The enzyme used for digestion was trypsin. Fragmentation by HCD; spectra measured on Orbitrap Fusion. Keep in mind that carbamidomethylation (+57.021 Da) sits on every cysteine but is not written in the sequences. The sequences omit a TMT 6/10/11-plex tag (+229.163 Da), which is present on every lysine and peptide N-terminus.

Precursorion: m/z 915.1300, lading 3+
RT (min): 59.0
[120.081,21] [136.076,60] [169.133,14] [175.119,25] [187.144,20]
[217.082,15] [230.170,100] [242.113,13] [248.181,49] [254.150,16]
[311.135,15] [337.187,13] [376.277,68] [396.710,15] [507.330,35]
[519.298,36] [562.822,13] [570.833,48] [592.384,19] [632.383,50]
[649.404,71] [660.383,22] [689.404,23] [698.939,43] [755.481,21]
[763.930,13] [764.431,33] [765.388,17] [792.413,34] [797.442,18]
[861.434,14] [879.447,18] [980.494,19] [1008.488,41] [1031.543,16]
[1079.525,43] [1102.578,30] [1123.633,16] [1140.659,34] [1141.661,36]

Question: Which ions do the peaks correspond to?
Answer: 175.12 is y1+ +R, 660.38 is y5+, 797.44 is y6+ +H, 1031.54 is y8+ +AY, 1102.58 is y9+ +A, 519.30 is b3+ +TST, 632.38 is b4+ +L, 792.41 is b5+ +C, 879.45 is b6+ +S, 1008.49 is b7+ +E, 1079.53 is b8+ +A, 861.43 is b6-H2O+, 980.49 is a7+, 136.08 is imm. Y, 230.17 is whole tag

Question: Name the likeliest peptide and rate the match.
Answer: TSTLCSEAYNATLAAYHSWIVR
Estimated confidence: very strong, 99%